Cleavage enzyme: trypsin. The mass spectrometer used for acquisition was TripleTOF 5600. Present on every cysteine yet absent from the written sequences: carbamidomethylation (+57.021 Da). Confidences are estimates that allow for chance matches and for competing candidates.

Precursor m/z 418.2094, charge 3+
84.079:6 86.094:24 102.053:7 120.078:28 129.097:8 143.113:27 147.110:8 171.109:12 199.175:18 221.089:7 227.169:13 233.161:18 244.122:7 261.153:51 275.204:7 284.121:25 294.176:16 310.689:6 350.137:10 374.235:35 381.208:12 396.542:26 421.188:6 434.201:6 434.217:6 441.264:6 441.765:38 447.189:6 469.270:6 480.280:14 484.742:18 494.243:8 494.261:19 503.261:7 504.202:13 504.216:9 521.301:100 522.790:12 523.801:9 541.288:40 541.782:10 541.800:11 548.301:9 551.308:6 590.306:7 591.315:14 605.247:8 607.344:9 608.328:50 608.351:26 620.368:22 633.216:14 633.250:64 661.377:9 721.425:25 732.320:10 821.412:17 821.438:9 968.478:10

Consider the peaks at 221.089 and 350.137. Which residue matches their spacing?
With a residue mass of 129.043, glutamate (E) matches the gap of 129.048.

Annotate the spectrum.
- 84.079: imm(K-NH3)
- 86.094: imm(L/I)
- 102.053: imm(E)
- 120.078: imm(F)
- 147.110: y1+
- 221.089: b2+
- 261.153: y2+
- 284.121: int(GEP)
- 310.689: y5++
- 350.137: b3+
- 374.235: y3+
- 447.189: b4+
- 504.202: b5+
- 521.301: y4+
- 605.247: a6+
- 620.368: y5+
- 633.250: b6+
- 732.320: b7+

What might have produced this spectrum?
1) YGEPGEVFINK	99%